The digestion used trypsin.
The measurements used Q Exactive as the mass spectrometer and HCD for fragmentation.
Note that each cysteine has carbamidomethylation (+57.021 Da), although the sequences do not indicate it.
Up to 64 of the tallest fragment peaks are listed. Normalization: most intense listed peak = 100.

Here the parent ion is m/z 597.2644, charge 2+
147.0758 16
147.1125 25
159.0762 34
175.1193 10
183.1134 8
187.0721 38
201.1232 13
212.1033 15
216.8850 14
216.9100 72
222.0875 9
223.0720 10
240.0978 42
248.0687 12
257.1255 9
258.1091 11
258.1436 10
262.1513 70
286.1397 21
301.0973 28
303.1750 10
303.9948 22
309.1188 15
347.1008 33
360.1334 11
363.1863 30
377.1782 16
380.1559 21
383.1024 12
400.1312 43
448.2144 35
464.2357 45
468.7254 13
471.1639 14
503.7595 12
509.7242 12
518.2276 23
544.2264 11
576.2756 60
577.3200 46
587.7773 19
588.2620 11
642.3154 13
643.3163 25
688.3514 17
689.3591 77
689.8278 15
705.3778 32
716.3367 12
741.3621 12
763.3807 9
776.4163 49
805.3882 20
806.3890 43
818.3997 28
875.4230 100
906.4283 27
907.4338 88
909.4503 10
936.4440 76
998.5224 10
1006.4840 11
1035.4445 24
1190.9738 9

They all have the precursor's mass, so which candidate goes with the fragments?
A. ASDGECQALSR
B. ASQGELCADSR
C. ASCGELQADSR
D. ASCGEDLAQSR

Option C.

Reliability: near certain, 99%
Fragment assignments:
m/z 875.4230: y8
m/z 689.3591: y6
m/z 262.1513: y2
m/z 576.2756: y5
m/z 448.2144: y4
m/z 159.0762: b2
m/z 347.1008: internal CGE
m/z 818.3997: y7
m/z 301.0973: b3-H2O
m/z 1035.4445: y9
m/z 518.2276: y9^2
m/z 377.1782: y3
m/z 588.2620: precursor-H2O^2
m/z 175.1193: y1
Looks chimeric with: EQCAQLTSEK/2 at m/z 597.28, with y1 147.1125, b2 258.1091, y3 363.1863, y4 464.2357, y5 577.3200, y6 705.3778, y7 776.4163, y8 936.4440